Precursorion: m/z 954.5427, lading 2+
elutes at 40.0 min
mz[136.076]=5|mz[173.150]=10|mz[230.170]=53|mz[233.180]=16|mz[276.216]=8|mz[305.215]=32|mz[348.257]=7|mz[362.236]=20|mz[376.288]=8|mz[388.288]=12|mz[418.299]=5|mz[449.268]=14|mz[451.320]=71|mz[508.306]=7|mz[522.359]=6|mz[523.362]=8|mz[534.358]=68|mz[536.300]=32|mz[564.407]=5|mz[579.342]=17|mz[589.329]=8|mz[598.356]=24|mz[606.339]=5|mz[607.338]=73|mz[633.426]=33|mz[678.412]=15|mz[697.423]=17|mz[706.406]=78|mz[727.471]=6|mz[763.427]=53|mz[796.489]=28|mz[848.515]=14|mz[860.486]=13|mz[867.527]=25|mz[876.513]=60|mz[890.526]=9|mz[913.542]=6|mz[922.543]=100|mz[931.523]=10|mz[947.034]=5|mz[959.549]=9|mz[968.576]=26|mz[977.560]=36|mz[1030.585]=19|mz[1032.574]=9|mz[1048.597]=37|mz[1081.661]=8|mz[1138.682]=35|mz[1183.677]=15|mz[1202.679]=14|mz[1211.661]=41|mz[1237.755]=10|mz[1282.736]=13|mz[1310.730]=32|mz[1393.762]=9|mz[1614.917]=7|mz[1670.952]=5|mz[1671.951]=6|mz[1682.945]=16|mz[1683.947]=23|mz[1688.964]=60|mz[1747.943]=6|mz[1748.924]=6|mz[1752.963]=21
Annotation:
m/z 922.54: prec-CH4SO²⁺
m/z 706.41: b5
m/z 607.34: b4
m/z 451.32: y1
m/z 534.36: y2-CH4SO
m/z 876.51: b7
m/z 763.43: b6
m/z 1211.66: b10
m/z 1048.60: b9
m/z 977.56: b8
m/z 1138.68: y8-CH4SO
m/z 633.43: y3-CH4SO
m/z 536.30: b3
m/z 1310.73: b11
m/z 305.22: intact tag
m/z 796.49: y4-CH4SO
m/z 968.58: y6-CH4SO
m/z 867.53: y5-CH4SO
m/z 598.36: y2
m/z 362.24: b1
m/z 1030.59: b9-H2O
m/z 697.42: y3
m/z 579.34: a4
m/z 678.41: a5
m/z 1202.68: y8
m/z 449.27: b2
m/z 848.52: a7
m/z 1282.74: a11
m/z 860.49: y4
m/z 931.52: y5
m/z 1237.76: y9-CH4SO
m/z 1393.76: b12-CH4SO
m/z 1032.57: y6
m/z 959.55: b8-H2O
m/z 1081.66: y7-CH4SO
m/z 589.33: b4-H2O
m/z 508.31: a3
m/z 136.08: Imm-Y
What it could be: {"[TMTpro]-GSSAVGLTAYVM[Oxidation]K[TMTpro]": 0.99}
Mods: a TMTpro tag on the N-terminus, oxidation on M12 and a TMTpro tag on K13
Chemical formula: C72[13C]14H144N16[15N]4O25S
Theoretical neutral mass: 1907.0683 Da
Explained intensity: 77%
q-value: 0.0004
From protein: DNA replication licensing factor MCM4 (MCM4, P33991)
Organism: Homo sapiens
Neutral mass: 1907.071 Da
Residues whose order the peaks leave open: none

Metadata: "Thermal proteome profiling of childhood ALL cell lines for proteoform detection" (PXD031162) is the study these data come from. organism=Homo sapiens. The sample: material: cells; health: childhood B cell precursor acute lymphoblastic leukemia; extract: soluble protein after heat treatment; fraction: 56. The peptides come from proteins digested with trypsin. The spectra come from Q Exactive HF, and fragmentation was by HCD.